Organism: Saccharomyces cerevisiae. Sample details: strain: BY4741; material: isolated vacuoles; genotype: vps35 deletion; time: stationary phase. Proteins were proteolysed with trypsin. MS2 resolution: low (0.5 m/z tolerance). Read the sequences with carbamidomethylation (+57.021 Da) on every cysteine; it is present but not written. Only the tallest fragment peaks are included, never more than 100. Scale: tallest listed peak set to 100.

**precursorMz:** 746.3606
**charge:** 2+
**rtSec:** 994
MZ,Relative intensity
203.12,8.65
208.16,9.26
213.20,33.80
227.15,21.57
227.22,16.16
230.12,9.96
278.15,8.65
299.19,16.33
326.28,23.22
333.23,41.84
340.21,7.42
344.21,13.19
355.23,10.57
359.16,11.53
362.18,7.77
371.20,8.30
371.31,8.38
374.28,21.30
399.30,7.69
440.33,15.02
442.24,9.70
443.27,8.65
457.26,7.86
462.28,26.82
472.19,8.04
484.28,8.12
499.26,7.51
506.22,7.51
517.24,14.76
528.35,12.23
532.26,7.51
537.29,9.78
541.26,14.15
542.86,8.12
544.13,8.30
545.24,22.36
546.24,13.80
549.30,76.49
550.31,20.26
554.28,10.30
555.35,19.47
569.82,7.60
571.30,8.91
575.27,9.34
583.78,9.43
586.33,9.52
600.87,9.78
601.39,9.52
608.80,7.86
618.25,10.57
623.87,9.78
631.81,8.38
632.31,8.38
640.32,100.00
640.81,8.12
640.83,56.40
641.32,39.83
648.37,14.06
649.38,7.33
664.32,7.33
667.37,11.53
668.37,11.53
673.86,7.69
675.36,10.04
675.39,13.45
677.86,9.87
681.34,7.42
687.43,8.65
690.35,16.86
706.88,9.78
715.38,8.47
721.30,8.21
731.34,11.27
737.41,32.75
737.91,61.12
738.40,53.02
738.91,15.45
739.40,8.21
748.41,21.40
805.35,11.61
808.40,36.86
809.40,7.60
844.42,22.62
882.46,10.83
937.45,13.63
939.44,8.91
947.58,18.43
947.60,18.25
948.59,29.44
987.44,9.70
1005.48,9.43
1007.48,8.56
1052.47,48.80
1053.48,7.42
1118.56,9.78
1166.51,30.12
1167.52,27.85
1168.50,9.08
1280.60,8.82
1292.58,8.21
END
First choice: LVINDECVSEWK
Match probability: 99%
Also possible: none
Modifications: only the fixed ones | Calculated monoisotopic mass: 1490.7075 Da | Precursor error: -0.6 ppm | Intensity explained: 39% | Cleavages seen: 9 of 11 | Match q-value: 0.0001 | From protein: Killer toxin-resistance protein 5 (KRE5, P22023) | Protein positions: 1317-1328 | Precursor neutral mass: 1490.707 Da
What each peak is: 640.32 [y_10^2+], 549.30 [y_4], 1052.47 [y_8], 333.23 [y_2], 808.40 [y_6], 213.20 [b_2], 737.41 [precursor-H2O^2+], 1166.51 [y_9], 1167.52 [y_9 13C], 462.28 [y_3], 326.28 [b_3], 844.42 [b_7], 550.31 [y_4 13C], 555.35 [b_5], 440.33 [b_4], 648.37 [y_5], 937.45 [y_7], 667.37 [b_6-NH3], 537.29 [b_5-H2O], 583.78 [y_9^2+], 809.40 [y_6 13C], 532.26 [y_4-NH3], 1053.48 [y_8 13C], 649.38 [y_5 13C]